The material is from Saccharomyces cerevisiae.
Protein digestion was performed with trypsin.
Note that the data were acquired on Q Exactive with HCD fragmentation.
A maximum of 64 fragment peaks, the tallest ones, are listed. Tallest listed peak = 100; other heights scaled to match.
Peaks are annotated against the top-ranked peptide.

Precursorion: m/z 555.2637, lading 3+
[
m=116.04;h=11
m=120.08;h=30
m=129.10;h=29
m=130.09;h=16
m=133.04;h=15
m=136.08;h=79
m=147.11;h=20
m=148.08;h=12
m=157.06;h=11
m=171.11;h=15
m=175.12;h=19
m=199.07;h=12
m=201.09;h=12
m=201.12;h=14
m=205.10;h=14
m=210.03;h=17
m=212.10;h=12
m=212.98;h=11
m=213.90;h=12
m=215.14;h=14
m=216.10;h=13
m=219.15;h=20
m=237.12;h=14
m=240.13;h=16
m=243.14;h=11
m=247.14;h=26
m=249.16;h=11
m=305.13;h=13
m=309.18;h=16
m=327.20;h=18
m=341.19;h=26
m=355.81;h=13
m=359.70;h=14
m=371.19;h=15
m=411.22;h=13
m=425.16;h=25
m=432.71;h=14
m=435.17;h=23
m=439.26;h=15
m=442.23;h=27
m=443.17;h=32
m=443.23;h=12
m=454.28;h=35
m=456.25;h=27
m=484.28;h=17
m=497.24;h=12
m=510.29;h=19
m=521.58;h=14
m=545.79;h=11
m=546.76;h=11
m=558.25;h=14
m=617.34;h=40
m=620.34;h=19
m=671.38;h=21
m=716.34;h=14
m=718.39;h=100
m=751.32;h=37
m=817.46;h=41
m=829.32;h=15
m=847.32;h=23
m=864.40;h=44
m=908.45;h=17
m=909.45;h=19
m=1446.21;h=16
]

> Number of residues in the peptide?
Residue count: 15.

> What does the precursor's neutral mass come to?
By the relation M = (m/z − 1.00728) × 3, M is 1662.769 Da.

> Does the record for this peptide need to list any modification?
Yes, this peptide carries carbamidomethylation on C7.

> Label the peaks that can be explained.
{"y1": 147.11, "y3": 341.19, "y4": 454.28, "y5": 617.34, "y5++": 309.18, "y6": 718.39, "y6++": 359.70, "y7": 817.46, "y14+++": 521.58, "b6": 558.25, "b8": 847.32, "y1-H2O": 129.10, "y1-NH3": 130.09, "b8-H2O": 829.32, "a2": 171.11, "imm. C(cam)": 133.04, "imm. Y": 136.08}

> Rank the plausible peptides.
TPNSGTC[+57.0215]EVTYIGHK (98%)